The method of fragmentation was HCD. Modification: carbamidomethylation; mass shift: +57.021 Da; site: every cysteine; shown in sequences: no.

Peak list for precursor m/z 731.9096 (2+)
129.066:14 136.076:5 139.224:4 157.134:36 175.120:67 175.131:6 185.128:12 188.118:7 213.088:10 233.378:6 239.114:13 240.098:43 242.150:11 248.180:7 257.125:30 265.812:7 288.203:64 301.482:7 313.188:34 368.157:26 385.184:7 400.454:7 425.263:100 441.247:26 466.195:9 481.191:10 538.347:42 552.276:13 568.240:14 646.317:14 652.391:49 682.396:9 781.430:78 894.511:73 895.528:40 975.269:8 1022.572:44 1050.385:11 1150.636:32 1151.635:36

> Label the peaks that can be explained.
157.13 = a2; 175.12 = y1; 185.13 = b2; 242.15 = internal-LQ; 257.13 = internal-QQ; 288.20 = y2; 313.19 = b3; 385.18 = internal-QQQ; 425.26 = y3; 441.25 = b4; 538.35 = y4; 552.28 = b5-NH3; 652.39 = y5; 682.40 = b6; 781.43 = y6; 894.51 = y7; 1022.57 = y8; 1150.64 = y9; 1151.64 = y9 isotope

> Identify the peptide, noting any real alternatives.
- ALQQQLENIHLR (99%)

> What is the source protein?
COMM domain-containing protein 10 (COMMD10, Q9Y6G5), residues 91 to 102.

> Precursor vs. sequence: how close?
The m/z should be 731.9099 in theory, so the error is -0.4 ppm.

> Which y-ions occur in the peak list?
y1, y2, y3, y4, y5, y6, y7, y8 and y9.